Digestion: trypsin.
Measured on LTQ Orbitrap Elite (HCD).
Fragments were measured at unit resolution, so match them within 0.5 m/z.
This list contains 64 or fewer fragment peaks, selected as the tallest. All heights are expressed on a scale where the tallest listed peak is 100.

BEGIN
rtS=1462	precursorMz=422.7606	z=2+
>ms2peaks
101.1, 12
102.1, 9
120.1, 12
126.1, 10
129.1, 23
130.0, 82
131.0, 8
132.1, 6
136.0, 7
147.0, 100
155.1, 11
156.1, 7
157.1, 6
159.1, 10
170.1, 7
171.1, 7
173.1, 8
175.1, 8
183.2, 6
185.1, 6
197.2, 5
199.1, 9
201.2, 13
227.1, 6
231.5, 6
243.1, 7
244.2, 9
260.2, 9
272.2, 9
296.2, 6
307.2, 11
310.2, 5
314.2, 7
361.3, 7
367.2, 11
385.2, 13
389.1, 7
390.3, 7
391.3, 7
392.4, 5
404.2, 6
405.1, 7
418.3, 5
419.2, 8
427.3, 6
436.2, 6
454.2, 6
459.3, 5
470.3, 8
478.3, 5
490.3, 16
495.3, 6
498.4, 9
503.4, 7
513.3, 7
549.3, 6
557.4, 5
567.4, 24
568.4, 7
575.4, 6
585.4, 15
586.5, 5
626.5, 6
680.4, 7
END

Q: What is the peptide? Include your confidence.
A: EAALVTLK
Match probability: 90%

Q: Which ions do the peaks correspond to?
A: 147.0: y1 | 130.0: y1-NH3 | 567.4: b6-H2O | 129.1: y1-H2O | 585.4: b6 | 385.2: b4 | 201.2: b2 | 367.2: b4-H2O | 244.2: a3 | 272.2: b3 | 260.2: y2 | 173.1: a2 | 361.3: y3 | 568.4: b6-H2O iso1 | 680.4: b7-H2O | 183.2: b2-H2O | 626.5: y6-H2O | 557.4: a6 | 586.5: b6 iso1

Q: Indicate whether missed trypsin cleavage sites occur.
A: Missed sites: 0.